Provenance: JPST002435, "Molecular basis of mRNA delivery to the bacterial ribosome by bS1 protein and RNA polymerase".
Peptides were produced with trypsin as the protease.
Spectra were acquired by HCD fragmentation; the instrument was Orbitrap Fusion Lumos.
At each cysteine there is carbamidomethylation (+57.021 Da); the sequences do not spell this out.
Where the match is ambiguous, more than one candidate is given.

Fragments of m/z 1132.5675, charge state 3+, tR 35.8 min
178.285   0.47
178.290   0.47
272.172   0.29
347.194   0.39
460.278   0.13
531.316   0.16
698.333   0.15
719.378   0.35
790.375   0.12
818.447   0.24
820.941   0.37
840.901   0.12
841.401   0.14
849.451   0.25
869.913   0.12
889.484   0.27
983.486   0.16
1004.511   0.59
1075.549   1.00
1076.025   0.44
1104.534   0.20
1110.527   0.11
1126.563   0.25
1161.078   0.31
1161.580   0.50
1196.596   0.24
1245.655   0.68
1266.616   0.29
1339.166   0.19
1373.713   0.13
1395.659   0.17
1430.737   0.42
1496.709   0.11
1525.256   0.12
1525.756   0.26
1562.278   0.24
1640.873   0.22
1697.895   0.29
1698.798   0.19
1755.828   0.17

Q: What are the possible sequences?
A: TPGHPEVGYTAGVETTTGPLGQGIAN[Deamidated]AVGMAIAEK
Confidence in the match: 0.98

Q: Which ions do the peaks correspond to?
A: y3 at 347.194, y4 at 460.278, y5 at 531.316, b14^2 at 698.333, y7 at 719.378, b16-H2O^2 at 790.375, y8 at 818.447, y17^2 at 820.941, b17-H2O^2 at 840.901, b17-H2O^2 13C at 841.401, y18^2 at 849.451, y9 at 889.484, b20^2 at 983.486, y10 at 1004.511, y11 at 1075.549, b22^2 at 1076.025, b23^2 at 1104.534, b11 at 1110.527, precursor-H2O^3 at 1126.563, b24^2 at 1161.078, b24^2 13C at 1161.580, b25^2 at 1196.596, y13 at 1245.655, b13 at 1266.616, b28^2 at 1339.166, y14 at 1373.713, b14 at 1395.659, y15 at 1430.737, b15 at 1496.709, b32^2 at 1525.256, b32^2 13C at 1525.756, y32-NH3^2 at 1562.278, y17 at 1640.873, y18 at 1697.895, b17 at 1698.798, b18 at 1755.828

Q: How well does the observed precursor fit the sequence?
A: A theoretical m/z of 1132.5644 puts the error at +2.7 ppm.

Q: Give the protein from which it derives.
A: Transketolase 1 (tktA, P27302), residues 97 to 131.

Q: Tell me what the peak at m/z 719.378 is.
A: At m/z 719.378: y7, corresponding to the last 7 residues (GMAIAEK), charge 1+.